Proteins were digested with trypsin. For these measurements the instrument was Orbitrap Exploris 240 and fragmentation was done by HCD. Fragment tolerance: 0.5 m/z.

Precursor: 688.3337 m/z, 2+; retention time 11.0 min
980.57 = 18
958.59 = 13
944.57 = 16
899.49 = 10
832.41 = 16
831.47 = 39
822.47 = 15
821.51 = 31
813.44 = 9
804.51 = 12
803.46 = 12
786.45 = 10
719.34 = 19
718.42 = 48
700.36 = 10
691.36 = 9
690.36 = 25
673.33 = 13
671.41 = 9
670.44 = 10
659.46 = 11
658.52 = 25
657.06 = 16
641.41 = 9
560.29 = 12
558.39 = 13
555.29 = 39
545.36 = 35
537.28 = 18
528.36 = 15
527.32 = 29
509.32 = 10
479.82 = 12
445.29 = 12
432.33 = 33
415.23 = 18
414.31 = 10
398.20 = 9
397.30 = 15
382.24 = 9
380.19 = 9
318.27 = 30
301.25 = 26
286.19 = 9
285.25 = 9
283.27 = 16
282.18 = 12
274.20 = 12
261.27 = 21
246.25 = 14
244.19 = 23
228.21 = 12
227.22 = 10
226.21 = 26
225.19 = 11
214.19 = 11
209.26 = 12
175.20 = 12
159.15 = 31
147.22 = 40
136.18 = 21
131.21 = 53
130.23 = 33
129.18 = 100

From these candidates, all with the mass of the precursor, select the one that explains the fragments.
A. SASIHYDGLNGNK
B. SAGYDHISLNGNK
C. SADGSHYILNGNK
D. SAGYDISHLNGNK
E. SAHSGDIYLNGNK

C, i.e. SADGSHYILNGNK. The number of matched b and y ions is 13 for A, 9 for B, 16 for C, 9 for D and 11 for E.

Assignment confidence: 99%
Marked peaks: y1 = 147.22; y2 = 261.27; y3 = 318.27; y4 = 432.33; y5 = 545.36; y6 = 658.52; y7 = 821.51; y8 = 958.59; y8(2+) = 479.82; b2 = 159.15; b3 = 274.20; b6 = 555.29; b7 = 718.42; b8 = 831.47; b9 = 944.57; y1-18 = 129.18; y2-17 = 244.19; y3-17 = 301.25; y4-18 = 414.31; b6-18 = 537.28; b7-18 = 700.36; b8-18 = 813.44; a2 = 131.21; a3 = 246.25; a6 or y5-18 = 527.32; Imm-Y = 136.18; y6 M+1 = 659.46; b7 M+1 = 719.34; y7 M+1 = 822.47; b8 M+1 = 832.41